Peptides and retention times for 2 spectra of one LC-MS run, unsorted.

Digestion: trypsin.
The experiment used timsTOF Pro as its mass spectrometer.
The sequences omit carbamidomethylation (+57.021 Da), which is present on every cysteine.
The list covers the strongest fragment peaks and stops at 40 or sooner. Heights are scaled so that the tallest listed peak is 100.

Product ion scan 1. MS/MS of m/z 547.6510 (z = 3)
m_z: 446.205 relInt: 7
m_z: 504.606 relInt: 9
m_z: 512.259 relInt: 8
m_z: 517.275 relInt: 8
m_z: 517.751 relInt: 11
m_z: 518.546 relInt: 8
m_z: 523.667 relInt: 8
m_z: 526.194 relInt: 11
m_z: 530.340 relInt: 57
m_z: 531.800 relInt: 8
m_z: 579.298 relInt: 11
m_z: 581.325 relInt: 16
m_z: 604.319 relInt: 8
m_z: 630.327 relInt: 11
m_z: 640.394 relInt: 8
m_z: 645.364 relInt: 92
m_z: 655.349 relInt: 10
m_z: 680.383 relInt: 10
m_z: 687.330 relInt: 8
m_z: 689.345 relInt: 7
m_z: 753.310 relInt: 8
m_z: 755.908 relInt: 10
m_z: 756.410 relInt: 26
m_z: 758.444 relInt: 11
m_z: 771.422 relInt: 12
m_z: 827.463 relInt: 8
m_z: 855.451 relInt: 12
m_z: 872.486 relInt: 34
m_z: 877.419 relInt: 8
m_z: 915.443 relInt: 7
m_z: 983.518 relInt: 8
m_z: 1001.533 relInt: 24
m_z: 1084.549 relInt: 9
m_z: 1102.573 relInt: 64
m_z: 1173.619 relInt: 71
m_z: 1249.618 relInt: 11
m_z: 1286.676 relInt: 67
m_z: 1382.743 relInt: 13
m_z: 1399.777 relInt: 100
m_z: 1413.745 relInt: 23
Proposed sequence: LQLLATENIDGGRIK (0.99)
Explained peaks: 530.340 [y5]; 640.394 [b6]; 645.364 [y6]; 755.908 [y14-NH3^2]; 758.444 [y7]; 855.451 [y8-NH3]; 872.486 [y8]; 983.518 [y9-H2O]; 1001.533 [y9]; 1084.549 [y10-H2O]; 1102.573 [y10]; 1173.619 [y11]; 1286.676 [y12]; 1382.743 [y13-NH3]; 1399.777 [y13]
RT (min): 53.1

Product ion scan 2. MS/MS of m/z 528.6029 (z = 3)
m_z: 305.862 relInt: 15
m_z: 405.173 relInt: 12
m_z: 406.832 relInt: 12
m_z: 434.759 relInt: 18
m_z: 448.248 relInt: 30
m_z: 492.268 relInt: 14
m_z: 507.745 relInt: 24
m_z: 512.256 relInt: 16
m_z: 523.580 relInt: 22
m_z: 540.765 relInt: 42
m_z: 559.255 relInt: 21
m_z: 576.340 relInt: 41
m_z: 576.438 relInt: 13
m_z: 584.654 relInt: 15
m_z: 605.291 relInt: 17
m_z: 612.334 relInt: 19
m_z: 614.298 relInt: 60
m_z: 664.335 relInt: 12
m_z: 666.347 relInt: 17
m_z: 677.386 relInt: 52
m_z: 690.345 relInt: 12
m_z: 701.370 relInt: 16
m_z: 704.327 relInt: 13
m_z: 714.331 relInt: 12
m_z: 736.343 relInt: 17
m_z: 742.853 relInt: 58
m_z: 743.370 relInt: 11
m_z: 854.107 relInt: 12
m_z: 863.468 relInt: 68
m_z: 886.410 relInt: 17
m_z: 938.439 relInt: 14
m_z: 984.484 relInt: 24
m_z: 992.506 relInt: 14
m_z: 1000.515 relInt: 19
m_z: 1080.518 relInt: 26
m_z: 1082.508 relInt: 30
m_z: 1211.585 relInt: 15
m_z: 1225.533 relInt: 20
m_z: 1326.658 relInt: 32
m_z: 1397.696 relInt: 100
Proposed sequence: VSAVFGCWTSVSRK (0.99)
Explained peaks: 512.256 [y8^2]; 540.765 [y9^2]; 576.340 [y5]; 605.291 [y10-H2O^2]; 614.298 [y10^2]; 677.386 [y6]; 690.345 [y12-H2O^2]; 863.468 [y7]; 1080.518 [y9]; 1326.658 [y11]; 1397.696 [y12]
RT (min): 48.5